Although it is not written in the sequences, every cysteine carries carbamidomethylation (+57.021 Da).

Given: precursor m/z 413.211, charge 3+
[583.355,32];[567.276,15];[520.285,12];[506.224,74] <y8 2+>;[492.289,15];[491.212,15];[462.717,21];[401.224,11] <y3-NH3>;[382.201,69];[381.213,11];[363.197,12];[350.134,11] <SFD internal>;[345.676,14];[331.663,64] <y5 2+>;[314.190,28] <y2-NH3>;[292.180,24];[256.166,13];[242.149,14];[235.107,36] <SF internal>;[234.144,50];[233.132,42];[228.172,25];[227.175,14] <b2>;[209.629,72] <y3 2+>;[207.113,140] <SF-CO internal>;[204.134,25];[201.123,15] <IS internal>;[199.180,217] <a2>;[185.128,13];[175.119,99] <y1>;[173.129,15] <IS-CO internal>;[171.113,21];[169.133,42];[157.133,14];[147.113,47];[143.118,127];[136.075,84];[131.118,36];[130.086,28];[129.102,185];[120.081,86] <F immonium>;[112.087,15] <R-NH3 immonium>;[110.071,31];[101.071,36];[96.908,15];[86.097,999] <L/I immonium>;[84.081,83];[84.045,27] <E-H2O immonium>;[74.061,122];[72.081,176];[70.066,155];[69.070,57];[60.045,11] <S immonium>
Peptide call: IISFDEDSRR [secure]
Mods: none | Formula: C52H84N16O19 | Bond coverage: 4 of 9 | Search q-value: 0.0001 | Precursor neutral mass: 1236.611 Da

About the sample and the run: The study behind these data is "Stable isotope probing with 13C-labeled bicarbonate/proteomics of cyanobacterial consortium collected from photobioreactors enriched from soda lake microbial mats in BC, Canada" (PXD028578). Conditions of this sample: organism: cyanobacterial consortium (Candidatus Phormidium alkaliphilum with heterotrophic bacteria); material: cell pellet; treatment: 13C-bicarbonate (2% 13C); setting: stirred photobioreactor, 16:8 h light:dark. Peptides were produced with trypsin as the protease. Which instrument and fragmentation? Q Exactive and HCD.